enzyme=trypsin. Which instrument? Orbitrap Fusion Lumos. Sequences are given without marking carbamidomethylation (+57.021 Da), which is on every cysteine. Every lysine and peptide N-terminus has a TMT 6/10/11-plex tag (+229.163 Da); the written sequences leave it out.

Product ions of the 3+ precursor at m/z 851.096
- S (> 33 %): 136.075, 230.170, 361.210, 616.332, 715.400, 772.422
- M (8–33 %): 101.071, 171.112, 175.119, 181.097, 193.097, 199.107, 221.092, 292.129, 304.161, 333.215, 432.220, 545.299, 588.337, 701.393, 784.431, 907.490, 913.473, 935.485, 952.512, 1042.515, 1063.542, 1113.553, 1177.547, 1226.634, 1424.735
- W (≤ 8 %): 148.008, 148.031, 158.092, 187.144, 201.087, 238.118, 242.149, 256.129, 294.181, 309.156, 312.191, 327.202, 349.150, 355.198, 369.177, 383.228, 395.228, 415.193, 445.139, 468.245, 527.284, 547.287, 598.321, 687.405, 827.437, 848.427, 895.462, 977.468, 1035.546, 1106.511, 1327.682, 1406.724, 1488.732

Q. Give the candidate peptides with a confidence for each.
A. MPSAVGYQPTLAEEM[+15.9949]GVLQER (prob. 99%)

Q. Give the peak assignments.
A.
- imm. Q, 101.071
- imm. Y, 136.075
- y1-NH3, 158.092
- int AV, 171.112
- y1, 175.119
- int PT-H2O, 181.097
- int GY-CO, 193.097
- int PT, 199.107
- int AE, 201.087
- int GY, 221.092
- cleaved tag, 230.170
- int PSA-H2O, 238.118
- int LQ, 242.149
- int PSA, 256.129
- int YQ, 292.129
- int PTL-H2O, 294.181
- y2, 304.161
- int PTL, 312.191
- a1, 333.215
- int GYQ, 349.150
- int PSAV, 355.198
- b1, 361.210
- int PTLA, 383.228
- y3-NH3, 415.193
- y3, 432.220
- b3-H2O, 527.284
- b3, 545.299
- a4, 588.337
- b4-H2O, 598.321
- b4, 616.332
- a5, 687.405
- y6, 701.393
- b5, 715.400
- b6, 772.422
- y7-CH4SO, 784.431
- y7, 848.427
- a7, 907.490
- y8-CH4SO, 913.473
- b7, 935.485
- y8, 977.468
- a8, 1035.546
- y9-CH4SO, 1042.515
- b8, 1063.542
- y9, 1106.511
- y10-CH4SO, 1113.553
- y10, 1177.547
- y11-CH4SO, 1226.634
- y12-CH4SO, 1327.682
- y13-CH4SO, 1424.735
- y13, 1488.732